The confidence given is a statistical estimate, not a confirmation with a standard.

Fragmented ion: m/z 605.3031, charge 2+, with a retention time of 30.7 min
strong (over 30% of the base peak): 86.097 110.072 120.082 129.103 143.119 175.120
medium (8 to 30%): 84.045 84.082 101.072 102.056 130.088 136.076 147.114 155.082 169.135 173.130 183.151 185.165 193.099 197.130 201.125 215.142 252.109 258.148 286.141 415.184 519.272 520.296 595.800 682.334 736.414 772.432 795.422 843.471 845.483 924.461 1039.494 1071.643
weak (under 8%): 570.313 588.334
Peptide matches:
- [Carbamidomethyl]-LDELYGTWR	85%
Mods: carbamidomethylation on the N-terminus | Molecular formula: C55H80N14O17 | Calculated monoisotopic mass: 1208.5826 Da | Mass error: +7.5 ppm | Matched intensity: 50% | Cleavages seen: 6 of 8 | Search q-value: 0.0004 | From protein: Large ribosomal subunit protein uL4 (RPL4, P36578) | Order not fixed by the main ion series: G6-W8
Matched peaks:
84.05  immonium E-H2O
86.10  immonium L/I
102.06  immonium E
136.08  immonium Y
143.12  a1
175.12  y1
258.15  a2
286.14  b2
415.18  b3
519.27  y4
682.33  y5
795.42  y6
924.46  y7
1039.49  y8

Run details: The origin of the sample is Homo sapiens. Digestion protease: trypsin. The measurements used Q Exactive HF as the mass spectrometer and HCD for fragmentation.